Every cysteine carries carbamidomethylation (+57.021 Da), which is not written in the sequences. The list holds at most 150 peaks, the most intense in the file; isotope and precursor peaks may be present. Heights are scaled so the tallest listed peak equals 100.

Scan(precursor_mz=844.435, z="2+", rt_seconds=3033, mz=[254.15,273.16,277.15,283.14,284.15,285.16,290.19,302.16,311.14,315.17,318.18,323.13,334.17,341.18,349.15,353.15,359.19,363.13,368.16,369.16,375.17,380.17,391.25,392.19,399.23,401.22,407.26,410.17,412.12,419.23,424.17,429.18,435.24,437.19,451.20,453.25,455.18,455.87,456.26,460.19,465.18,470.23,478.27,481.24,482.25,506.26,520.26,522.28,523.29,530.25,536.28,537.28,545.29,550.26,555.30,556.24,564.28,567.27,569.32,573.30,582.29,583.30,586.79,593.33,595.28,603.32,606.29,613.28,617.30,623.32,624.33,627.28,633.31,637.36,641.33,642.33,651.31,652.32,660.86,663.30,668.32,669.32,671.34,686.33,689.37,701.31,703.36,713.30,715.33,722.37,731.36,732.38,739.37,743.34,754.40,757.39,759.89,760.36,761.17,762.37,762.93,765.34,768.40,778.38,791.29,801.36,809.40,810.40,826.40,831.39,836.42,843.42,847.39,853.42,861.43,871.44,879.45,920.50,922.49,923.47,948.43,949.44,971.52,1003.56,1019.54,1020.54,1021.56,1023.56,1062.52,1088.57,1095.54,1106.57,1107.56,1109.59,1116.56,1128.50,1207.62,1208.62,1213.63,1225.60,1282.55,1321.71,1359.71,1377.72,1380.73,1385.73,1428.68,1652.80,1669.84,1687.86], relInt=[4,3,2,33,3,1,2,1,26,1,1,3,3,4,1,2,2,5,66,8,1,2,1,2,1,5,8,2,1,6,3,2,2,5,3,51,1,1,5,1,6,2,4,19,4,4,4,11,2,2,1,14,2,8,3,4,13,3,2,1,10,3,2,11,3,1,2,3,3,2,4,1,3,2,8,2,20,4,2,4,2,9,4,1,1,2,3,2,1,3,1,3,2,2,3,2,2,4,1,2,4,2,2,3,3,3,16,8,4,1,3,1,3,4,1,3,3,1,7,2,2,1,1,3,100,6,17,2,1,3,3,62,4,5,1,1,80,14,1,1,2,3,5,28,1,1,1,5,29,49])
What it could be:
* YFGITSPISEADFIK [99%]
Modifications: none
Molecular formula: C80H118N16O24
Theoretical neutral mass: 1686.8505 Da
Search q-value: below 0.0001
Protein: Protein translocase subunit SecA (secA, A5F9W6)
Precursor neutral mass: 1686.855 Da
Order taken from the database: Y1-F2, I14-K15
Peak identities: 283.14 is a2; 284.15 is a2 iso1; 311.14 is b2; 318.18 is internal FGI; 359.19 is internal GITS; 368.16 is b3; 369.16 is b3 iso1; 407.26 is y3; 419.23 is internal FGIT; 453.25 is a4; 481.24 is b4; 522.28 is y4; 523.29 is y4 iso1; 545.29 is y10-NH3 2+; 564.28 is b5-H2O; 582.29 is b5; 583.30 is b5 iso1; 593.33 is y5; 613.28 is internal PISEAD; 641.33 is a6; 642.33 is a6 iso1; 651.31 is b6-H2O; 652.32 is b6-H2O iso1; 660.86 is y12 2+; 669.32 is b6; 689.37 is y13 2+; 722.37 is y6; 809.40 is y7; 810.40 is y7 iso1; 861.43 is b8-H2O; 879.45 is b8; 922.49 is y8; 1019.54 is y9; 1020.54 is y9 iso1; 1088.57 is y10-H2O; 1095.54 is b10; 1106.57 is y10; 1207.62 is y11; 1208.62 is y11 iso1; 1359.71 is y13-H2O; 1377.72 is y13; 1428.68 is b13; 1687.86 is precursor

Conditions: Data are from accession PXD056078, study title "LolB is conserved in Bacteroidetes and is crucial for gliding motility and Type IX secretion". In terms of species, the sample is from Flavobacterium johnsoniae. Proteins were digested with trypsin. Data acquired on timsTOF Pro.